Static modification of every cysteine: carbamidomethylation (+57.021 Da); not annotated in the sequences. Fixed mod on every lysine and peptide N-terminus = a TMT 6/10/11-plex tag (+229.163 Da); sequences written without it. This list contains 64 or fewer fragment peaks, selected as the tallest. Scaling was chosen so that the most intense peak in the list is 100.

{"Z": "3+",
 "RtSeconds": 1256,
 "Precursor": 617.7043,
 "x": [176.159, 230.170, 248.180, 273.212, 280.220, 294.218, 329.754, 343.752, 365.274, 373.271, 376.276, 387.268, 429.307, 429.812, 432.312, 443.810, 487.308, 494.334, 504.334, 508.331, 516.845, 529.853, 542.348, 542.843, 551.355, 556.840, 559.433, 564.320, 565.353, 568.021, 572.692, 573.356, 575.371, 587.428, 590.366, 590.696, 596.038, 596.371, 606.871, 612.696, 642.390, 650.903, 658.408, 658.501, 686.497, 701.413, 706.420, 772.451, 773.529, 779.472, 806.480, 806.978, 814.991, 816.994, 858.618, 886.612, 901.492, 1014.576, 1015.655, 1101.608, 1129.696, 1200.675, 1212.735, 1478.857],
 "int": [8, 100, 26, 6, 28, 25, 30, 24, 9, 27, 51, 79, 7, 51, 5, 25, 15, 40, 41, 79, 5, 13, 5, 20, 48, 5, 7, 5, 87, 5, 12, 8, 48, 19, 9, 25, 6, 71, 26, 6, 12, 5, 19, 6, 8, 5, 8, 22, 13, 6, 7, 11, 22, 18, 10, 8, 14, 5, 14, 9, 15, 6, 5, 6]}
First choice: KVSLENM[+15.9949]AQK (prob. 0.99)
Precursor error: +0.4 ppm
Precursor neutral mass: 1850.091 Da
Fragment assignments: 376.276 [y1], 504.334 [y2], 575.371 [y3], 587.428 [b1], 294.218 [b1(2+)], 686.497 [b2], 343.752 [b2(2+)], 773.529 [b3], 387.268 [b3(2+)], 886.612 [b4], 443.810 [b4(2+)], 1015.655 [b5], 508.331 [b5(2+)], 1129.696 [b6], 565.353 [b6(2+)], 487.308 [y2-NH3], 658.408 [y4-CH4SO], 772.451 [y5-CH4SO], 901.492 [y6-CH4SO], 1014.576 [y7-CH4SO], 1101.608 [y8-CH4SO], 1200.675 [y9-CH4SO], 556.840 [b6-NH3(2+)], 1212.735 [b7-CH4SO], 559.433 [a1], 658.501 [a2], 858.618 [a4], 596.371 [prec-CH4SO(3+)], 230.170 [whole tag]

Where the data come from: Taxon: Rattus norvegicus. Proteolytic enzyme: trypsin. These are HCD spectra acquired on Orbitrap Fusion.